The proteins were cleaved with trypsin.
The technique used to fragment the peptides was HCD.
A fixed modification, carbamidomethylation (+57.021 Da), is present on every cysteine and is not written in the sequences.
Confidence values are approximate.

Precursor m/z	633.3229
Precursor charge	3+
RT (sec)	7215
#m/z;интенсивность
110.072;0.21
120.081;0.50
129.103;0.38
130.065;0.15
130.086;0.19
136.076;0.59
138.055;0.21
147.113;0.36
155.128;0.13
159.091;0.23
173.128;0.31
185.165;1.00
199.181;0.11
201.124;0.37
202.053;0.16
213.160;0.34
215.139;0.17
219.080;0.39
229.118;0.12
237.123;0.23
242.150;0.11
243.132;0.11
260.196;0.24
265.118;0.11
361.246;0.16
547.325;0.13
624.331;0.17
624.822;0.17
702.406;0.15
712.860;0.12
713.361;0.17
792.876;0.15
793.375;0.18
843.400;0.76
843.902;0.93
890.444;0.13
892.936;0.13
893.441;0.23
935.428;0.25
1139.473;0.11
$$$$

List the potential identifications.
IVTCGTDRN(+0.98)AYVWTLK
Match confidence: 0.99

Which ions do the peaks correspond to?
129.103 (y1-H2O), 130.086 (y1-NH3), 136.076 (Y immonium), 147.113 (y1), 159.091 (W immonium), 173.128 (int(VT-CO)), 185.165 (a2), 201.124 (int(VT)), 213.160 (b2), 215.139 (int(TL)), 260.196 (y2), 361.246 (y3), 547.325 (y4), 624.822 (y10-H2O++), 712.860 (y12++), 713.361 (y12++ M+1), 792.876 (y13++), 793.375 (y13++ M+1), 843.400 (y14++), 843.902 (y14++ M+1), 892.936 (y15++), 893.441 (y15++ M+1)

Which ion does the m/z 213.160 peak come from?
The ion observed at m/z 213.160 is b2. It represents the first 2 residues (IV), charge 1+.

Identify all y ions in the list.
y1, y2, y3, y4, y12, y13, y14 and y15.

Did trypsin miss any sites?
1, located after R8.

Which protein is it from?
Actin-related protein 2/3 complex subunit 1B (ARPC1B, O15143), residues 67 to 82.